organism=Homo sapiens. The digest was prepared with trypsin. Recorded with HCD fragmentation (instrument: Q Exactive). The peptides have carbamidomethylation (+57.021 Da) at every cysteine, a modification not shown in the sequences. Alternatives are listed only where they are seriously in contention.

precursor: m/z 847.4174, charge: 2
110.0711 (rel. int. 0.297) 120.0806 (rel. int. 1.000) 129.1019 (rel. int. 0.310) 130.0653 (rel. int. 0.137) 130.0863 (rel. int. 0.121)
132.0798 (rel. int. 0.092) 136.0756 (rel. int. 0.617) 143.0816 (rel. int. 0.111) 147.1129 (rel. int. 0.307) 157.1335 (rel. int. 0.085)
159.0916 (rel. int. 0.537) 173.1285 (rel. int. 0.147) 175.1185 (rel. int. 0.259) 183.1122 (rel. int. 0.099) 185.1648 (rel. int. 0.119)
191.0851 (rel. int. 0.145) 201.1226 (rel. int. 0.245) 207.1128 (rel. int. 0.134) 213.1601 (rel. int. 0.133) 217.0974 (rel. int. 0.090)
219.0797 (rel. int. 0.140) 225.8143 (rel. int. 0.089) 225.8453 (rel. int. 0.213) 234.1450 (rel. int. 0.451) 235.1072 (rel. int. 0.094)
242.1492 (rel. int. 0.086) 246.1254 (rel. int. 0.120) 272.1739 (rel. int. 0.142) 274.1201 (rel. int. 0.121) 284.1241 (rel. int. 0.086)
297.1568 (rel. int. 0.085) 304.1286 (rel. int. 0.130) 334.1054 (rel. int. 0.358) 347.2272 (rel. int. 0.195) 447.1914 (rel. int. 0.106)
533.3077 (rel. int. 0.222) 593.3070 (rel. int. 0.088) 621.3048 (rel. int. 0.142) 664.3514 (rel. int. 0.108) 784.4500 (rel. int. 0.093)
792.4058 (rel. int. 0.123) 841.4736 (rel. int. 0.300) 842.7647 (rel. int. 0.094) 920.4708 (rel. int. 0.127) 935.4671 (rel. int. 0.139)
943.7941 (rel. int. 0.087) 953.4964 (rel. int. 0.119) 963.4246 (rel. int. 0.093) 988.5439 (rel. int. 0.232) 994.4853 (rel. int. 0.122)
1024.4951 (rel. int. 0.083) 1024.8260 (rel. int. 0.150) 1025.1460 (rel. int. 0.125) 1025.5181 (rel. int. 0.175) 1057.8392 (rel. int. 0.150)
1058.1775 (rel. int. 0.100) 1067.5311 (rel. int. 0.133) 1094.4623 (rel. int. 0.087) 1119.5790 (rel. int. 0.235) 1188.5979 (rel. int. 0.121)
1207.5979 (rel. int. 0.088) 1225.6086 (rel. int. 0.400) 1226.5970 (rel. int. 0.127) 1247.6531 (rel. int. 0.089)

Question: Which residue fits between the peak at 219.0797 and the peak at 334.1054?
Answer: The distance between the peaks is 115.0257, which fits the residue mass of aspartate (D), 115.0269.

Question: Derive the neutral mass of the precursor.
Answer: 1692.820 Da, the result of (m/z minus 1.00728) times 2.

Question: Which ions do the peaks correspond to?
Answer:
147.1129	y1 +K
784.4500	y8
841.4736	y9 +G
988.5439	y10 +F
1119.5790	y11 +M
1247.6531	y12 +Q
219.0797	b2 +SM
334.1054	b3 +D
447.1914	b4 +I
129.1019	y1-H2O
130.0863	y1-NH3
191.0851	a2
242.1492	int AAV
284.1241	int PDA
120.0806	imm F

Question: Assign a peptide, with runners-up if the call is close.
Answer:
* SMDIQMFGPDALAAVK - 99%

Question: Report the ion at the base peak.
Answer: Ion imm F is the peak at m/z 120.0806: the immonium ion of phenylalanine.

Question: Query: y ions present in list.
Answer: y1, y8, y9, y10, y11 and y12.